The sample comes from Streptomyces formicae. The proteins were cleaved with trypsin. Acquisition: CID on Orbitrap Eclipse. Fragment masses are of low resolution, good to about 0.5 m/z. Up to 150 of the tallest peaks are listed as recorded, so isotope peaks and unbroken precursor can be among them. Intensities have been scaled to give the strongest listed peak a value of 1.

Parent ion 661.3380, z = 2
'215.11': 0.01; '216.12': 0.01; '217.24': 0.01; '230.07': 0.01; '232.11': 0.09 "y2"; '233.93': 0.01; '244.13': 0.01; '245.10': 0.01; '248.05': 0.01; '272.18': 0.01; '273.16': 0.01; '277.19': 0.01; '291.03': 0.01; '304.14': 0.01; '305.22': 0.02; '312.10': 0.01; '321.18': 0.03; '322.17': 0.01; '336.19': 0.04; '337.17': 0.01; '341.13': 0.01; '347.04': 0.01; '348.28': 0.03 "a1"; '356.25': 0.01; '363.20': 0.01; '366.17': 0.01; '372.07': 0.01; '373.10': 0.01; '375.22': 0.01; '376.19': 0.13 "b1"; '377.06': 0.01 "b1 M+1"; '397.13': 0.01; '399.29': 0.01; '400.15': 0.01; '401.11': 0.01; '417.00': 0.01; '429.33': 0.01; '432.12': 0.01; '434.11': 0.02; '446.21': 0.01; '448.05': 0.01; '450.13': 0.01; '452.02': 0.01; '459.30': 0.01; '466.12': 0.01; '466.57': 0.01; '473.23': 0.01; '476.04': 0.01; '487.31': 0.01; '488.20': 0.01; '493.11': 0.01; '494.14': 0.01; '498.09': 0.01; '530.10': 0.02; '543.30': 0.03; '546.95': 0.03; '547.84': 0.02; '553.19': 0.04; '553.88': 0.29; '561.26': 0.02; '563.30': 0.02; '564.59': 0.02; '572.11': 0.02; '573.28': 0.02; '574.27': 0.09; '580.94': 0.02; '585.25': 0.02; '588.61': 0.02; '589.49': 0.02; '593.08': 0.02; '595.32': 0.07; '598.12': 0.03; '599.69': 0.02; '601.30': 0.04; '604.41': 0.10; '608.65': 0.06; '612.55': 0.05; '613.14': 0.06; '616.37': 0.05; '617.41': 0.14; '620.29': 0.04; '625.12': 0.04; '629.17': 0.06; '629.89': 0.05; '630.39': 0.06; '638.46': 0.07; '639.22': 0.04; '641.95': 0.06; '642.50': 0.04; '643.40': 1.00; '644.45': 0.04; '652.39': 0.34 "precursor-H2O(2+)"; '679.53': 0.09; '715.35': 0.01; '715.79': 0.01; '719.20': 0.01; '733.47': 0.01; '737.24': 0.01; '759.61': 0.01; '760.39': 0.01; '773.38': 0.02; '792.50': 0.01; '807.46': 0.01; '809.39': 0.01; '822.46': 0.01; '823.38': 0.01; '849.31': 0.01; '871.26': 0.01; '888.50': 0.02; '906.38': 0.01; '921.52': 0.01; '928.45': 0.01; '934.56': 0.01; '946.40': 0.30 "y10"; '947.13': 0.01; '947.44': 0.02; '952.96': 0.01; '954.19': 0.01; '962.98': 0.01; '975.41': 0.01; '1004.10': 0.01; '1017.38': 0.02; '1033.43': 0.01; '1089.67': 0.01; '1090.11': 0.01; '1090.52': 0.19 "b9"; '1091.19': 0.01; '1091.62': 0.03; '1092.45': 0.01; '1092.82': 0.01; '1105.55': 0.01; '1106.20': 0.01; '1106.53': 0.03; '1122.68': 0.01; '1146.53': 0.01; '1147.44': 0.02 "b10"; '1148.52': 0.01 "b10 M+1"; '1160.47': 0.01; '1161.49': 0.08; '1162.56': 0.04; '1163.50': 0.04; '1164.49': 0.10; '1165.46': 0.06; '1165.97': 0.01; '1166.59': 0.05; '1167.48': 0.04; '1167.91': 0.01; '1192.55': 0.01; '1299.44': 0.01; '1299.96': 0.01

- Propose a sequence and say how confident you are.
  1. [TMTpro]-APGETGASDGR - 0.99

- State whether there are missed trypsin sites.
  Count: 0.

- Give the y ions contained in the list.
  y2 and y10.

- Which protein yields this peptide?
  Anti-anti-sigma factor, putative (KY5_6427, A0A291QJ21), residues 121 to 131.

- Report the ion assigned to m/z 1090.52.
  It is b9 at m/z 1090.52: the first 9 residues (APGETGASD), charge 1+.